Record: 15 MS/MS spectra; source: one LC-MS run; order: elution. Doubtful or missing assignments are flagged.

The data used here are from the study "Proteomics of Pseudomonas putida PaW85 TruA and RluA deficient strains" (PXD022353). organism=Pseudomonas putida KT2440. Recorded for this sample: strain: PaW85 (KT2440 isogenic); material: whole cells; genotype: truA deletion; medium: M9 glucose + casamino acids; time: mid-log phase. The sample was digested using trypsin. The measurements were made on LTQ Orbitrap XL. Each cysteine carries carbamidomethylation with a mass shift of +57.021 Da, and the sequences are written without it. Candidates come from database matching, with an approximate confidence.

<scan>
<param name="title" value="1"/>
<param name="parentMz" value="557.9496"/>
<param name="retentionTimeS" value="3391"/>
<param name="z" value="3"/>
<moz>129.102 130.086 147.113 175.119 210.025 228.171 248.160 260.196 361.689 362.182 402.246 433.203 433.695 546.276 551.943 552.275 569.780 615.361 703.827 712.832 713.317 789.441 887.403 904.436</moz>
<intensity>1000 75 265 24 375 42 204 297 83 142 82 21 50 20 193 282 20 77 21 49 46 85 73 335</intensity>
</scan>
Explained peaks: 147.113 (y1) | 248.160 (y2) | 789.441 (y7) | 569.780 (y10^2) | 712.832 (b12^2) | 129.102 (y1-H2O) | 130.086 (y1-NH3) | 433.203 (b7-H2O^2) | 433.695 (b7-NH3^2) | 703.827 (b12-H2O^2) | 551.943 (p-H2O^3) | 552.275 (p-NH3^3)
ID: QYKNPHN(deam)GEIIETK
Confidence: 0.75
Other contenders: -

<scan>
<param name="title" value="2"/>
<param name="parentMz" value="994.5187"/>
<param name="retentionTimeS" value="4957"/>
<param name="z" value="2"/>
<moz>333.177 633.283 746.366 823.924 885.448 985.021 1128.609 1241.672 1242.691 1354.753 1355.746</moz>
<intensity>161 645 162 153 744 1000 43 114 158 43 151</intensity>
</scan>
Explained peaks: 333.177 (y3) | 633.283 (y6) | 746.366 (y7) | 1241.672 (b10) | 1354.753 (b11) | 885.448 (b15^2) | 985.021 (p-H2O^2) | 1355.746 (b11+i)
ID: EIVHELNRHIIGQDDAK via the M+1 peak
Confidence: 0.90
Other contenders: -
Backbone bonds with an ion: 4 of 16

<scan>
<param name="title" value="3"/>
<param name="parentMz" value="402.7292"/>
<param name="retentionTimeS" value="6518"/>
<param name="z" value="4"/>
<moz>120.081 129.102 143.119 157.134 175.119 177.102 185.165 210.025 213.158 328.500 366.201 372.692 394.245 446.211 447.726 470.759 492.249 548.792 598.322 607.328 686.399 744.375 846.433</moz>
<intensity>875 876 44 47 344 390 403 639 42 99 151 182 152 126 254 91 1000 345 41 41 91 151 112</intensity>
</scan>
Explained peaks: 366.201 (y6^2) | 846.433 (y7) | 492.249 (y8^2) | 328.500 (y8^3) | 548.792 (y9^2) | 598.322 (y10^2) | 394.245 (b4-H2O)
ID: QGLIVIHDDRIEKA via the M+1 peak
Confidence: 0.90
Other contenders: -
Backbone bonds with an ion: 5 of 13

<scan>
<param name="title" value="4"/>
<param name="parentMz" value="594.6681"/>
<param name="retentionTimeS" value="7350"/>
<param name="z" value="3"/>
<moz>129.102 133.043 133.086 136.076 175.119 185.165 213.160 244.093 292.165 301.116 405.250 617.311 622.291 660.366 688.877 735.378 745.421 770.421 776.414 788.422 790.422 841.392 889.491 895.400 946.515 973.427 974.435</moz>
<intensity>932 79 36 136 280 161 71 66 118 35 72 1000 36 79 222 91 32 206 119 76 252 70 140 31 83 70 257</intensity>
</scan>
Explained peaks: 776.414 (y7) | 889.491 (y8) | 688.877 (y13^2) | 745.421 (y14^2) | 292.165 (b2) | 405.250 (b3) | 129.102 (y1-H2O) | 136.076 (immonium Y)
ID: YKLPYGAVISVKEGEK via the M+1 peak
Confidence: 0.90
Other contenders: -
Backbone bonds with an ion: 4 of 15

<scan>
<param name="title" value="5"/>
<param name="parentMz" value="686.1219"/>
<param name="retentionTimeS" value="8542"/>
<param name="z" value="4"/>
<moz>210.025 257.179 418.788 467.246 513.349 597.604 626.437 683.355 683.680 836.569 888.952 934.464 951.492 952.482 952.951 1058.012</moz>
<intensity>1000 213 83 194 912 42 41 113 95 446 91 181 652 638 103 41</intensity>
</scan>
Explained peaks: 513.349 (y4) | 257.179 (y4^2) | 626.437 (y5) | 836.569 (y7) | 418.788 (y7^2) | 597.604 (b14^3)
ID: VLWHPCTQMKDHEQLPLIPIKR via the M+2 peak
Confidence: 0.60
Other contenders: -

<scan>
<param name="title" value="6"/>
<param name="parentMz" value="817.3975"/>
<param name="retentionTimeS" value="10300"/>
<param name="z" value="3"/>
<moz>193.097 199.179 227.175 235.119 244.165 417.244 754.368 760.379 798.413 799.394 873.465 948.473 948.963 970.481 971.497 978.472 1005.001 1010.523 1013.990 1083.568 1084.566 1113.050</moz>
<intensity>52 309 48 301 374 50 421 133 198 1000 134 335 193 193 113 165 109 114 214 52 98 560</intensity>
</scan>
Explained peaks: 417.244 (y3) | 760.379 (y6) | 873.465 (y7) | 1010.523 (y8) | 978.472 (y16^2) | 1013.990 (y17^2) | 754.368 (y19^3)
ID: STPHASLENNTTWHLVEDLER via the M+1 peak
Confidence: 0.90
Other contenders: -
Backbone bonds with an ion: 7 of 20

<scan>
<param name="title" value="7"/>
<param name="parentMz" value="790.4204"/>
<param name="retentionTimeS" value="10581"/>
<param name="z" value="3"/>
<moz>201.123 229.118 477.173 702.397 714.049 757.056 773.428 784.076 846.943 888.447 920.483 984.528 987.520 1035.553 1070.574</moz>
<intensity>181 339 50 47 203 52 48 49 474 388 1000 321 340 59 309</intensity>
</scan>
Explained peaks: 846.943 (y15^2) | 920.483 (y16^2) | 984.528 (y17^2) | 1070.574 (y19^2) | 714.049 (y19^3) | 229.118 (b2) | 888.447 (b8-H2O) | 987.520 (b9-H2O) | 201.123 (a2)
ID: VEATKFTEVGYVGRDVESIIR via the M+1 peak
Confidence: 0.60
Other contenders: -

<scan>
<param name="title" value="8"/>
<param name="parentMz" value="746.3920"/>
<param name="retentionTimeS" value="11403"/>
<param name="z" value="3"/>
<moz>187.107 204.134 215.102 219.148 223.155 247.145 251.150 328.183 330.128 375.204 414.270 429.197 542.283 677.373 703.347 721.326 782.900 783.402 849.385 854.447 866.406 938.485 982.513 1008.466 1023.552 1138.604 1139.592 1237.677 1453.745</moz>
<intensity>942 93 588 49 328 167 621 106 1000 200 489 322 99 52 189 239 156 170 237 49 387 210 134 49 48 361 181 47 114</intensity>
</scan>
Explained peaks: 375.204 (y3) | 854.447 (y8) | 982.513 (y9) | 1138.604 (y11) | 1237.677 (y12) | 215.102 (b2) | 330.128 (b3) | 429.197 (b4) | 542.283 (b5) | 1453.745 (b14) | 782.900 (y15-NH3^2) | 187.107 (a2) | 783.402 (y15-NH3^2+i)
ID: DVDVLIQTDVGVQALASHPMK via the M+1 peak
Confidence: 0.98
Other contenders: -
Backbone bonds with an ion: 10 of 20

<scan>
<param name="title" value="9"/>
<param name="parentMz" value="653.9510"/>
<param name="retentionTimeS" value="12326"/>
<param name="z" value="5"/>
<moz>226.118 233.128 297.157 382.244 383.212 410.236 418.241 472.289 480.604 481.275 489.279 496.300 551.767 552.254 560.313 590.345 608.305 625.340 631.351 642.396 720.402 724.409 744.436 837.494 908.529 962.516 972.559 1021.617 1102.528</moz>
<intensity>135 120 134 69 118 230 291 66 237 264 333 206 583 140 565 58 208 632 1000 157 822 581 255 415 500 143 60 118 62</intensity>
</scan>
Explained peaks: 383.212 (y3) | 496.300 (y4) | 625.340 (y5) | 724.409 (y6) | 837.494 (y7) | 908.529 (y8) | 1021.617 (y9) | 590.345 (y11^2) | 720.402 (y13^2) | 480.604 (y13^3) | 962.516 (y18^2) | 226.118 (b3) | 297.157 (b4) | 410.236 (b5) | 481.275 (b6) | 382.244 (a5)
ID: AGPALAAGCTMVLKPASQTPYSALALVELAHR via the M+1 peak
Confidence: 0.90
Other contenders: -
Backbone bonds with an ion: 14 of 31

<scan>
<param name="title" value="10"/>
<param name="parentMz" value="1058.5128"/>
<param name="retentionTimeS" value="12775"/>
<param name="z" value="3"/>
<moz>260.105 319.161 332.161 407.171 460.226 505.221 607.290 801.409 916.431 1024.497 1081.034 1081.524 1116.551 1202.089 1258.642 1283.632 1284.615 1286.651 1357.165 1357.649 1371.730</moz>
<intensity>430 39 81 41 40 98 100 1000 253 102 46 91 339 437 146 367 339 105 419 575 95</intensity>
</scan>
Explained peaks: 319.161 (y3) | 505.221 (y5) | 801.409 (y8) | 916.431 (y9) | 1116.551 (y11) | 1286.651 (y13) | 1024.497 (y19^2) | 1081.034 (y20^2) | 1202.089 (y23^2) | 1283.632 (y24^2) | 1357.165 (y25^2) | 332.161 (b3) | 460.226 (b4) | 607.290 (b5) | 260.105 (internal MQ) | 407.171 (internal MQF)
ID: SLMQFYGNALLEYNNQGITVDPAKADDGK via the M+1 peak
Confidence: 0.90
Other contenders: -
Backbone bonds with an ion: 12 of 28

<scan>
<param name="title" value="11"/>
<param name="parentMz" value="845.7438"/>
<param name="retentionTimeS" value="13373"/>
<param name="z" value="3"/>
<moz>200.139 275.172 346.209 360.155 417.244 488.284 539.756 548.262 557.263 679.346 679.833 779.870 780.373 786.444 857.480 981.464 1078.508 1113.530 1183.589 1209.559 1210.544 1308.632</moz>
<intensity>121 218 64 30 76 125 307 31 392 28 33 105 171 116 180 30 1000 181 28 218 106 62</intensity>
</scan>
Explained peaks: 679.346 (y6) | 981.464 (y9) | 1078.508 (y10) | 539.756 (y10^2) | 1209.559 (y11) | 1308.632 (y12) | 1113.530 (b10) | 557.263 (b10^2) | 548.262 (b10-H2O^2)
ID: QDKPDAVLMDIVMPGMNGFQATR via the M+1 peak
Confidence: 0.90
Other contenders: -
Backbone bonds with an ion: 6 of 22

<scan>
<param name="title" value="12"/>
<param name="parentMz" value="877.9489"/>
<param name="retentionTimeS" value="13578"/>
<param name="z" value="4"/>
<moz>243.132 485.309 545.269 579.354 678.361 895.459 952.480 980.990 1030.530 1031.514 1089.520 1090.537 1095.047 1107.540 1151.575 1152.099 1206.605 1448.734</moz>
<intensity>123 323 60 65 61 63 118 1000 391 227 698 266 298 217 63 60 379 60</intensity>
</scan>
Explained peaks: 485.309 (y5) | 952.480 (y17^2) | 980.990 (y18^2) | 1030.530 (y19^2) | 1095.047 (y20^2) | 1151.575 (y21^2) | 678.361 (b6) | 1107.540 (b11) | 1206.605 (b12) | 1448.734 (b14) | 1089.520 (b11-H2O) | 545.269 (b11-H2O^2) | 243.132 (internal LE)
ID: GEQLLHPSGSTVLEVGDMLCVIGHEHNLPALGK via the M+1 peak
Confidence: 0.90
Other contenders: -
Backbone bonds with an ion: 8 of 32

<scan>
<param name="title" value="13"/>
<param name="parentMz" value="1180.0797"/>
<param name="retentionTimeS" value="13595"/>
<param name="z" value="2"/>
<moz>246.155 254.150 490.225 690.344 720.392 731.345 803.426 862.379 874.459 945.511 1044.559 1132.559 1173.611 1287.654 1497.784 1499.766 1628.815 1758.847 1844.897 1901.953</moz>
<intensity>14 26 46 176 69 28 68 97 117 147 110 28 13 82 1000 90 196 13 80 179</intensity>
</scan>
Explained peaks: 246.155 (y2) | 490.225 (y4) | 690.344 (y6) | 803.426 (y7) | 874.459 (y8) | 945.511 (y9) | 1044.559 (y10) | 1173.611 (y11) | 1287.654 (y12) | 1497.784 (y14) | 1628.815 (y15) | 1844.897 (y17) | 1901.953 (y18) | 731.345 (b7) | 862.379 (b8) | 254.150 (b3-H2O)
ID: VTAWGSEMPLNQ(deam)VAAITVEDAR
Confidence: 0.95
Other contenders: -
Backbone bonds with an ion: 13 of 21

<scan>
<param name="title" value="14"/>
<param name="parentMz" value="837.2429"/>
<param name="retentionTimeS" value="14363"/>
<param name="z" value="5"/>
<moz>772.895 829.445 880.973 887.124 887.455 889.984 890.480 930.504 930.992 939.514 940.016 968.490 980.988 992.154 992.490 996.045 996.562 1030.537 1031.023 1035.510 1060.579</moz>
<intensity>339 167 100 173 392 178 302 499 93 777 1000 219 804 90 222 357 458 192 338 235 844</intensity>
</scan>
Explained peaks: 772.895 (y14^2) | 829.445 (y15^2) | 980.988 (y18^2) | 1030.537 (y19^2) | 889.984 (b17^2) | 939.514 (b18^2) | 996.045 (b19^2) | 1060.579 (b20^2) | 880.973 (b17-H2O^2) | 930.504 (b18-H2O^2) | 930.992 (b18-NH3^2) | 890.480 (b17^2+i) | 940.016 (b18^2+i)
ID: IAALFRGEQLLHPSGSTVLEVGDMLCVIGHEHNLPALGK via the M+3 peak
Confidence: 0.60
Other contenders: -

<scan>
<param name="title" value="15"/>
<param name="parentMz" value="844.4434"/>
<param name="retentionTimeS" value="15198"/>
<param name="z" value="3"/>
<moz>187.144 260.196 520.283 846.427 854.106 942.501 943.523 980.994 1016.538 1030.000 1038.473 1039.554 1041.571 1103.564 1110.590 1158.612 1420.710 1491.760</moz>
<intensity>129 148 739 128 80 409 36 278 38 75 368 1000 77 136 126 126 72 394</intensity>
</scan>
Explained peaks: 260.196 (y2) | 187.144 (y3^2) | 942.501 (y8) | 1039.554 (y9) | 520.283 (y9^2) | 1110.590 (y10) | 1103.564 (b11) | 1420.710 (b14) | 1491.760 (b15)
ID: GLSGEIARDFGLGFAPPGWDNLLK via the M+1 peak
Confidence: 0.90
Other contenders: -
Backbone bonds with an ion: 6 of 23